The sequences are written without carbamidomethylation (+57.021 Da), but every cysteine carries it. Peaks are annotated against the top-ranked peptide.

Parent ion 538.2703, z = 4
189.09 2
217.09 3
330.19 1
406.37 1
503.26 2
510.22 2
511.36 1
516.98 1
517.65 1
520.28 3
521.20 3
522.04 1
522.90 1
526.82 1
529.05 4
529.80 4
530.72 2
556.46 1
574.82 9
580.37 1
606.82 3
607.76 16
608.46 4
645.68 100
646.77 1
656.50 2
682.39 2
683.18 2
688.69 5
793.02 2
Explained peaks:
  645.68 y16³⁺
  607.76 y15³⁺
  574.82 y14³⁺
  688.69 y17³⁺
  217.09 b2
Sequences that fit:
1) SELVHCLVCELDKFSSVK (almost certain, 99%)
Elemental formula: C93H152N24O30S2
Error: -1.2 ppm
Backbone bonds with an ion: 4 of 17
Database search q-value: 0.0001
Precursor neutral mass: 2149.052 Da
Order not fixed by the main ion series: H5-K18

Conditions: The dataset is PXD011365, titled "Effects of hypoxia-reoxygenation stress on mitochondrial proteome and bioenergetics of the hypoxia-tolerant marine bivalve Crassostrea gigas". The sample material stems from Magallana gigas. Sample details: material: gill mitochondria; extract: phosphoprotein-enriched mitochondrial proteins. Digestion of the proteins employed trypsin. Fragment tolerance: 0.5 m/z.